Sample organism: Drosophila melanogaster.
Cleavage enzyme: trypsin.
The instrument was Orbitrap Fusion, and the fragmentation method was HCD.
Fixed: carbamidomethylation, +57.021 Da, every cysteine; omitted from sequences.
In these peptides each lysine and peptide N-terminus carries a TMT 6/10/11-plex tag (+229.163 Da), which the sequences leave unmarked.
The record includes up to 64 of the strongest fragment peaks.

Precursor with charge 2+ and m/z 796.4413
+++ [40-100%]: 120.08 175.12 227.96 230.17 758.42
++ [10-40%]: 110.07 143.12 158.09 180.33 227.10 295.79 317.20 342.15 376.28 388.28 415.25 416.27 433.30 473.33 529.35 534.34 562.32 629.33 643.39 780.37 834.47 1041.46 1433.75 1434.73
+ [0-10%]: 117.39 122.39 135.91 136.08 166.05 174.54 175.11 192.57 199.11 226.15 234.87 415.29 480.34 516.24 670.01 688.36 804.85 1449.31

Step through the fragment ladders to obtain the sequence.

Converting the precursor at m/z 796.4413 (2+) to neutral mass gives 1590.868 Da.

Series: y; read from: C-terminus; start: water plus a proton (19.018):
y1 376.28: +357.26 = K(+229.16)
y2 433.30: +57.02 = G
y3 534.34: +101.04 = T
y5 834.47: +300.13 = a gap that could be H + Y, or N + W
Delta (MH+ - last y): 757.41 = a gap, left open

b series from the N-terminal end, starting value H+ (1.007):
b1 317.20: +316.19 = S with the terminal +229.16
b2 416.27: +99.07 = V
b3 529.35: +113.08 = L/I
b4 643.39: +114.04 = N
b5 758.42: +115.03 = D

That gives SVLND[300.13]TGK; these steps do not settle the rest. Mass does not tell L from I, so L stands for either.

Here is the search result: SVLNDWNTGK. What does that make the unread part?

WN weighs 300.122, for the gap of 300.13.
Total: 1590.877 Da calculated, 1590.868 Da from the precursor.

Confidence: 90%
Assignments:
ion	m/z
cleaved tag	230.17
b1	317.20
y1	376.28
a2	388.28
y2-H2O	415.29
b2	416.27
y2	433.30
b3	529.35
y3	534.34
b4	643.39
b5	758.42
y5	834.47